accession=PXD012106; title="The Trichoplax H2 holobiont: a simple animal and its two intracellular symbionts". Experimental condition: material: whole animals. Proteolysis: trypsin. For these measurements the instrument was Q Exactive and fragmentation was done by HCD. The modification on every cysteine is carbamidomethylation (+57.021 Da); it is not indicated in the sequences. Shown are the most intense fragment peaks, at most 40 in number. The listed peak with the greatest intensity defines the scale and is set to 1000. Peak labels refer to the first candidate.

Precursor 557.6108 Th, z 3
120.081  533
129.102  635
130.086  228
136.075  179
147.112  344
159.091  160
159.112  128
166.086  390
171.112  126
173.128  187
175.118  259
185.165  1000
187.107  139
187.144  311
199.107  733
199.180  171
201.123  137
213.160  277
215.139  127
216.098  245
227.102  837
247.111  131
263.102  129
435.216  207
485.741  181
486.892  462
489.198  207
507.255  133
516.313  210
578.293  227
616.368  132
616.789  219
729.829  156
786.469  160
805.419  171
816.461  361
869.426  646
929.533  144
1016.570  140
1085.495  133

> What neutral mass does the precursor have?
By the relation M = (m/z − 1.00728) × 3, M is 1669.811 Da.

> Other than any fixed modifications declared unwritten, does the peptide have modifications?
No, there is none to report.

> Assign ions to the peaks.
Imm-F: 120.08
y1-H2O: 129.10
y1-NH3: 130.09
y1: 147.11
Imm-W: 159.09
a2: 185.17
b2: 213.16
y8 2+: 435.22
y9 2+: 485.74
y13 3+: 486.89
internal-PEFD: 489.20
y4: 507.26
y5: 578.29
y11 2+: 616.79
y13 2+: 729.83
y8: 869.43
y10: 1085.50

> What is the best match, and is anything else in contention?
VIPEFDTPGHASSWK
Confidence in the match: near certain